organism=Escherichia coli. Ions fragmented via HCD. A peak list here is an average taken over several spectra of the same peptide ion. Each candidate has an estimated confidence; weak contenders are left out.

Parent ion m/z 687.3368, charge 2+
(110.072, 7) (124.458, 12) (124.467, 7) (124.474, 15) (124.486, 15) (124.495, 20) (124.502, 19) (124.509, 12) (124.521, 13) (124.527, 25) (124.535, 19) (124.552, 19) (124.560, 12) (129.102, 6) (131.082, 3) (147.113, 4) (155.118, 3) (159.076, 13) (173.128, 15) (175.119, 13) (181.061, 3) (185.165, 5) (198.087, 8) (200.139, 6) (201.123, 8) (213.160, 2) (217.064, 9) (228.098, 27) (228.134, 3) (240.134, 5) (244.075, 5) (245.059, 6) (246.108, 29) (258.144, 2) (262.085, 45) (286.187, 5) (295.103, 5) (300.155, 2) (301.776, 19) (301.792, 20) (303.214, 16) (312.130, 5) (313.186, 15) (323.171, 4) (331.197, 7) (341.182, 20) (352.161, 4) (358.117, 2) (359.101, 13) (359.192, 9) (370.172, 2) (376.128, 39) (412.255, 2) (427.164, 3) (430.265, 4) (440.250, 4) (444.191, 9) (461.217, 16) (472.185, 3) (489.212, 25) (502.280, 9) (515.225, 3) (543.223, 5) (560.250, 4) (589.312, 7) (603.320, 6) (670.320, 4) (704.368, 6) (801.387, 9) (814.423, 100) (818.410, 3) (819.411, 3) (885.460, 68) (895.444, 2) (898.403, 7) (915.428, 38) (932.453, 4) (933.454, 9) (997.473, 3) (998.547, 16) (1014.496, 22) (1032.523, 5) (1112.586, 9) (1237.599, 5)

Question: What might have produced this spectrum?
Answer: M(ox)NNIAPQSPVMR
Estimated confidence: 99%

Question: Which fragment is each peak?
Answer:
- 175.12: y1
- 198.09: b2-CH4SO
- 244.08: b2-H2O
- 245.06: b2-NH3
- 262.09: b2
- 312.13: b3-CH4SO
- 358.12: b3-H2O
- 359.10: b3-NH3
- 359.19: y6++
- 376.13: b3
- 461.22: a4
- 472.19: b4-NH3
- 489.21: b4
- 502.28: y4
- 543.22: b5-NH3
- 560.25: b5
- 589.31: y5
- 814.42: y7
- 885.46: y8
- 998.55: y9
- 1112.59: y10